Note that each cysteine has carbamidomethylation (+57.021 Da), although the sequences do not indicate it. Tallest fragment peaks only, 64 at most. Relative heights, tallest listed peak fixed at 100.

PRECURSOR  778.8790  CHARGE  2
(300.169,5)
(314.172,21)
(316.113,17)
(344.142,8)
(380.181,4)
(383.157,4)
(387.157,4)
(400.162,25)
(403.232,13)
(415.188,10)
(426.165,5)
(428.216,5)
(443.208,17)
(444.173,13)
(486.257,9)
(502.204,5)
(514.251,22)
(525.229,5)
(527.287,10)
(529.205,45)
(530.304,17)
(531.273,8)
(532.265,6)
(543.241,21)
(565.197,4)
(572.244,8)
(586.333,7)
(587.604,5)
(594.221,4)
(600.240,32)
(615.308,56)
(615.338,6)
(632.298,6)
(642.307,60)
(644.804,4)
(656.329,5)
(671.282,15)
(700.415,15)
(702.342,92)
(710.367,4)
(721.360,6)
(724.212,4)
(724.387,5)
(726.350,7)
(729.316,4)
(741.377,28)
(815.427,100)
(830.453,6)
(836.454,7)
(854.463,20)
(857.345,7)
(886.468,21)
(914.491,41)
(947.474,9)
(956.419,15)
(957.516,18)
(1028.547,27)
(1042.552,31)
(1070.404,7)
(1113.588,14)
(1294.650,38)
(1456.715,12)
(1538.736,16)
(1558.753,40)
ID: DFHEAAGEVAGAINR
Confidence: almost certain
Formula: C66H101N21O23
Precursor error: +3.5 ppm
Bonds covered: 9 of 14
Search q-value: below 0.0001
Fragment matches: y5 = 530.304, y7 = 700.415, y9 = 886.468, y10 = 957.516, y11 = 1028.547, y13 = 1294.650, y14++ = 721.360, b3 = 400.162, b4 = 529.205, b5 = 600.240, b6 = 671.282, b8 = 857.345, b9 = 956.419, a5 = 572.244
Another precursor seems to contribute: VVDEAQVLSPDVER (2+, m/z 778.40): b3 = 314.172, y3 = 403.232, b5 = 514.251, y5 = 615.308, b6 = 642.307, y6 = 702.342, b7 = 741.377, y7 = 815.427, b8 = 854.463, y8 = 914.491, y9 = 1042.552, y10 = 1113.588

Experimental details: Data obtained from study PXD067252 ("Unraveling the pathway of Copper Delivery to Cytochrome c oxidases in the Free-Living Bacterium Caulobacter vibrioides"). Organism(s): Caulobacter vibrioides NA1000. Sample conditions: strain: NA1000; material: whole cells. The protease here was trypsin. Analysis was carried out on timsTOF Pro.